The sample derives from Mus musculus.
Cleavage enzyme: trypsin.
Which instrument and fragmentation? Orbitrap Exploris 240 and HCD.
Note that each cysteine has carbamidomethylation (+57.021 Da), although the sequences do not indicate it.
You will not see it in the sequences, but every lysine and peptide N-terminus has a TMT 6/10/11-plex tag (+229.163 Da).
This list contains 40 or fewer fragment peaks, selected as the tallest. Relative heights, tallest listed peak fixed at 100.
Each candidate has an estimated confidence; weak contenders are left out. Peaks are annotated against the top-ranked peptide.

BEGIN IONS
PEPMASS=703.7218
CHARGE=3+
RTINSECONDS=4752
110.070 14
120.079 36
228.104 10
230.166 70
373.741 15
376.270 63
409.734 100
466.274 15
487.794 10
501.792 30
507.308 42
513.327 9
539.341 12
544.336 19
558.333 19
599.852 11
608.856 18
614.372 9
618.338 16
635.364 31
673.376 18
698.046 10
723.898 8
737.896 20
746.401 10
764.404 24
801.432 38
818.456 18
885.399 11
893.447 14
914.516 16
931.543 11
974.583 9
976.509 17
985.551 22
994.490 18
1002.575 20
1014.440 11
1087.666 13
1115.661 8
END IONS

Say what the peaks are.
y1: 376.270
y2: 507.308
y3: 635.364
y4: 764.404
y5: 893.447
y6: 994.490
b5: 818.456
b5(2+): 409.734
b6: 931.543
b6(2+): 466.274
b7: 1002.575
b7(2+): 501.792
b8: 1115.661
b8(2+): 558.333
b9(2+): 608.856
b10(2+): 673.376
b11(2+): 737.896
y3-17: 618.338
y4-18: 746.401
b3-17: 539.341
b5-17: 801.432
b6-17: 914.516
b7-17: 985.551
b9-18(2+): 599.852
a7: 974.583
a8: 1087.666
precursor-17(3+): 698.046
Imm-F: 120.079
tag ion: 230.166

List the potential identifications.
GIRFDLALTEEQMK
Confidence: secure